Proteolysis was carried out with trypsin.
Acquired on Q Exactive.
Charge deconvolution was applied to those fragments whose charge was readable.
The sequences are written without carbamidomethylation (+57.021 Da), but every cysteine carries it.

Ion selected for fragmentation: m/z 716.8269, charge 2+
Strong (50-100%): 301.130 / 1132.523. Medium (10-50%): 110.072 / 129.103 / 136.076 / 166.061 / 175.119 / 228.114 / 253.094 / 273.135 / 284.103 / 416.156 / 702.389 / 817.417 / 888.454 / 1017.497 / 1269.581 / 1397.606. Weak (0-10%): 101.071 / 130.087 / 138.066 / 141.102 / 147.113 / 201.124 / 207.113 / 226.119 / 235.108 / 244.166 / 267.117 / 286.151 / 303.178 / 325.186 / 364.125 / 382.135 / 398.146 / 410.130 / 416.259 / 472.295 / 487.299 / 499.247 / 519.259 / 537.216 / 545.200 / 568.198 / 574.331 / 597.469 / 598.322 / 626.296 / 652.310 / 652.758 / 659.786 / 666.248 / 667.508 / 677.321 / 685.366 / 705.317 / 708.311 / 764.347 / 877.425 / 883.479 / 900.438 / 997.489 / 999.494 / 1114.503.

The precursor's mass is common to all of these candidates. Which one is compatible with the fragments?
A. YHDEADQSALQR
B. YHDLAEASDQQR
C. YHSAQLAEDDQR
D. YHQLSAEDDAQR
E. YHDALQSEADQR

Answer: A
Matching b and y ions: 14 for A, 7 for B, 6 for C, 5 for D and 8 for E.

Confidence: 99%
Explained peaks: 101.07: imm(Q); 110.07: imm(H); 136.08: imm(Y); 175.12: y1; 253.09: internal-HD; 273.14: a2; 286.15: y2-NH3; 301.13: b2; 303.18: y2; 364.13: internal-HDE-H2O; 382.14: internal-HDE; 398.15: b3-H2O; 416.16: b3; 416.26: y3; 487.30: y4; 545.20: b4; 574.33: y5; 685.37: y6-NH3; 702.39: y6; 708.31: precursor-NH3++; 817.42: y7; 888.45: y8; 999.49: y9-H2O; 1017.50: y9; 1114.50: y10-H2O; 1132.52: y10; 1269.58: y11